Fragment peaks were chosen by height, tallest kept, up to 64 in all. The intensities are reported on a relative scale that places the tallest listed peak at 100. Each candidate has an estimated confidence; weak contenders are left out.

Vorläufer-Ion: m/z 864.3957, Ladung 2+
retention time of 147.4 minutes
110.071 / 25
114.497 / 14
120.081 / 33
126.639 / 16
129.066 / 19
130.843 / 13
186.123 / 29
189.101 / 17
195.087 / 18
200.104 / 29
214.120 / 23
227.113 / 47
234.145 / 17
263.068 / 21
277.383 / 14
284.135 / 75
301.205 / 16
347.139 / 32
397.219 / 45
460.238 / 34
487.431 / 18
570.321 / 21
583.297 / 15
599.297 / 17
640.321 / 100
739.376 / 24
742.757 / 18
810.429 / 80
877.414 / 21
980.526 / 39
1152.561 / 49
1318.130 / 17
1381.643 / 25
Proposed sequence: AGAM(ox)DNGDGIAVGWLGHA - 0.99
Elemental formula: C73H110N22O25S; Mass error: +2.0 ppm; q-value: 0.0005; Species: Physcomitrium patens; Specificity: one end was not made by the enzyme; Residues the ladder does not order: A1-G2, D5-N6, G7-D8, G9-I10, H17-A18
Peak annotations:
640.321 → y6
810.429 → y8
284.135 → y3
1152.561 → y12
227.113 → y2
397.219 → y4
980.526 → y10
347.139 → b4
200.104 → b3
110.071 → immonium H
1381.643 → y14
739.376 → y7
263.068 → M(ox)D internal
129.066 → b2
195.087 → GH internal
583.297 → y5

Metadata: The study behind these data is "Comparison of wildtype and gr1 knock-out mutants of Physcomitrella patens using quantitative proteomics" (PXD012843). The biological source of the sample is Physcomitrium patens. Experimental condition: material: protonema; treatment: high light; time: 1 h; mixed genotypes: wild type background (plastid roGFP2 sensor line) and gr1 knockout. The digest was prepared with trypsin. Mass spectrometer: Q Exactive. Fragmentation method: HCD.